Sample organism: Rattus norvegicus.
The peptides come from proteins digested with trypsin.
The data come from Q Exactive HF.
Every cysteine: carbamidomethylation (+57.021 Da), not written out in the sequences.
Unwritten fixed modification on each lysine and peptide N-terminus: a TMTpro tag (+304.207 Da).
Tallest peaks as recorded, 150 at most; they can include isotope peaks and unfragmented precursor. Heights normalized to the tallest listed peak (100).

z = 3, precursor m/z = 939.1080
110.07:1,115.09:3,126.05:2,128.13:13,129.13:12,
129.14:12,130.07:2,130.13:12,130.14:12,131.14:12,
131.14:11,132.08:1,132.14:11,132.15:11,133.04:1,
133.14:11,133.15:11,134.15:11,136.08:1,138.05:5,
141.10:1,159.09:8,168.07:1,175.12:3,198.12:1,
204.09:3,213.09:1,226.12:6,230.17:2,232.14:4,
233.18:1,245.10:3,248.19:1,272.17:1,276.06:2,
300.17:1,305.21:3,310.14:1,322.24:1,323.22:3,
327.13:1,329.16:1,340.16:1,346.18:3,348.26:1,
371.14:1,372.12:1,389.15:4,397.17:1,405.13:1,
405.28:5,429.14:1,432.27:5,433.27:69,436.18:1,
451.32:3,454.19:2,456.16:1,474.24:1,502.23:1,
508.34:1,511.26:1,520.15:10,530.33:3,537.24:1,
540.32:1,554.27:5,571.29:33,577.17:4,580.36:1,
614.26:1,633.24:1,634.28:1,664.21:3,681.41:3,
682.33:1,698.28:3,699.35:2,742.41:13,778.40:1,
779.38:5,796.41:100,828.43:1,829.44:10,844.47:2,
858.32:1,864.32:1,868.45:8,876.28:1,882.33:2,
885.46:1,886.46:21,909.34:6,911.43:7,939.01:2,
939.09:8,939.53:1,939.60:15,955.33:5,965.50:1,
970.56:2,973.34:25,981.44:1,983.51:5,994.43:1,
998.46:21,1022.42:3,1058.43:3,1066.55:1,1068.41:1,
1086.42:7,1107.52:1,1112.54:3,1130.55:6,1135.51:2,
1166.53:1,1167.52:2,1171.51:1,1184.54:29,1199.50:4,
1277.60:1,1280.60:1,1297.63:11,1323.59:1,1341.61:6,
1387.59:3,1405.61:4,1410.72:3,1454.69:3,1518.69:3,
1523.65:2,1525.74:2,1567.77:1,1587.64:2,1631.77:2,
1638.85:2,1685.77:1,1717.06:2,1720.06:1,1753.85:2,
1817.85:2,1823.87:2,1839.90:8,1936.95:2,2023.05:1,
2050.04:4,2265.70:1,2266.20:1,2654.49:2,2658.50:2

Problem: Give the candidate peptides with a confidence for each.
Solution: QPPDSGPM(+15.99)CDLLWSDPQPQNGR (99%)

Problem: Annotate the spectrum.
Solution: {"128.13": "tag reporter", "129.13": "tag reporter", "129.14": "tag reporter", "130.13": "tag reporter", "130.14": "tag reporter", "131.14": "tag reporter", "131.14": "tag reporter", "132.14": "tag reporter", "132.15": "tag reporter", "133.04": "immonium C(cam)", "133.14": "tag reporter", "133.15": "tag reporter", "134.15": "tag reporter", "159.09": "immonium W", "175.12": "y1", "198.12": "internal PQ-28", "213.09": "internal PD", "226.12": "internal PQ", "232.14": "y2", "245.10": "internal PM(+15.99)", "272.17": "internal LW-28", "276.06": "internal CD", "300.17": "internal LW", "305.21": "whole tag", "310.14": "internal PPD", "329.16": "y3-17", "340.16": "internal PQN", "346.18": "y3", "389.15": "internal CDL", "397.17": "internal PPDS", "405.13": "internal PM(+15.99)C", "405.28": "a1", "433.27": "b1", "454.19": "internal PPDSG", "474.24": "y4", "502.23": "internal CDLL", "520.15": "internal PM(+15.99)CD", "530.33": "b2", "554.27": "y5-17", "571.29": "y5", "633.24": "internal PM(+15.99)CDL", "682.33": "y6-17", "699.35": "y6", "742.41": "b4", "779.38": "y7-17", "796.41": "y7", "829.44": "b5", "868.45": "b6-18", "886.46": "b6", "911.43": "y8", "965.50": "b7-18", "981.44": "y9-17", "983.51": "b7", "998.46": "y9", "1066.55": "b8-64", "1112.54": "b8-18", "1130.55": "b8", "1166.53": "y10-18", "1167.52": "y10-17", "1184.54": "y10", "1280.60": "y11-17", "1297.63": "y11", "1341.61": "b10-64", "1387.59": "b10-18", "1405.61": "b10", "1410.72": "y12", "1454.69": "b11-64", "1518.69": "b11", "1525.74": "y13", "1567.77": "b12-64", "1631.77": "b12", "1685.77": "y14", "1753.85": "b13-64", "1817.85": "b13"}

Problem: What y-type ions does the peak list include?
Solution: y1, y2, y3, y4, y5, y6, y7, y8, y9, y10, y11, y12, y13 and y14.

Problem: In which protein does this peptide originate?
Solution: Serine/threonine-protein phosphatase 5 (Ppp5c, P53042), residues 374 to 395; it is shared, with other genes numbering 1.